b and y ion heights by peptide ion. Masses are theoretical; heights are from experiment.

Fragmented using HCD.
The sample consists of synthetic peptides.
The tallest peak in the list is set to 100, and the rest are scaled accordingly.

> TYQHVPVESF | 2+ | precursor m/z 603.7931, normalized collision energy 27
629.304 [100] = b5
253.118 [64] = y2
166.086 [52] = y1
954.468 [29] = b8
530.236 [23] = b4
825.425 [19] = b7
578.282 [14] = y5
1041.500 [9] = b9
413.216 [7] = b7 2+
477.738 [7] = b8 2+
363.682 [6] = b6 2+
521.254 [6] = b9 2+
726.357 [6] = b6
382.161 [5] = y3
265.118 [4] = b2
942.468 [3] = y8
393.177 [2] = b3
677.350 [1] = y6
814.409 [1] = y7

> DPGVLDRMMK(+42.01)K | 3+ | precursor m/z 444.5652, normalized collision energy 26
560.304 [100] = y9 2+
482.261 [41] = b5
531.794 [15] = y8 2+
425.717 [13] = y6 2+
213.087 [9] = b2
270.108 [8] = b3
147.113 [6] = y1
608.831 [6] = y10 2+
368.204 [5] = y5 2+
377.198 [5] = b7 2+
317.218 [4] = y2
369.177 [2] = b4
579.299 [2] = y4
850.427 [2] = y6
963.511 [2] = y7

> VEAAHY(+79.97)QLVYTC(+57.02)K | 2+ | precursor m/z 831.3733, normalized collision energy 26
717.318 [100] = y11 2+
571.254 [94] = y4
1091.492 [88] = b9
646.281 [64] = y9 2+
408.191 [63] = y3
307.143 [49] = y2
681.799 [46] = y10 2+
992.424 [37] = b8
1154.495 [33] = y8
1254.555 [32] = b10
670.323 [21] = y5
781.839 [21] = y12 2+
508.251 [19] = b5
1291.554 [18] = y9
879.340 [17] = b7
751.281 [16] = b6
300.155 [15] = b3
147.113 [12] = y1
229.118 [12] = b2
783.407 [12] = y6
911.466 [12] = y7
1355.603 [8] = b11
371.193 [5] = b4
546.250 [5] = b9 2+
1433.628 [5] = y11
1362.591 [4] = y10
678.305 [3] = b11 2+
1515.634 [3] = b12
496.716 [2] = b8 2+

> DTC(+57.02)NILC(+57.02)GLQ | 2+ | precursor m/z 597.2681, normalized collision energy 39
147.076 [100] = y1
604.240 [16] = b5
260.160 [13] = y2
491.155 [12] = b4
217.082 [10] = b2
377.113 [8] = b3
477.213 [6] = y4
317.182 [3] = y3
590.297 [2] = y5
717.324 [1] = b6

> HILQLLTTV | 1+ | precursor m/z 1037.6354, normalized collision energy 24
718.461 [100] = b6
920.556 [67] = b8
819.509 [59] = b7
605.377 [57] = b5
492.293 [21] = b4
787.492 [14] = y7
674.408 [9] = y6
364.234 [5] = b3
251.150 [4] = b2

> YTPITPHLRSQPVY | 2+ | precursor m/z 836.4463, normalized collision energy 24
704.391 [100] = y12 2+
1096.590 [37] = y9
745.909 [14] = b13 2+
1197.637 [12] = y10
378.202 [10] = y3
1407.774 [8] = y12
754.915 [7] = y13 2+
1294.690 [7] = b11
265.118 [6] = b2
576.303 [6] = b5
599.322 [5] = y10 2+
475.255 [3] = b4
548.799 [3] = y9 2+
647.849 [3] = b11 2+
696.375 [3] = b12 2+
749.394 [3] = y6
362.171 [2] = b3
500.272 [2] = y8 2+
862.478 [2] = y7
999.537 [2] = y8
1310.722 [2] = y11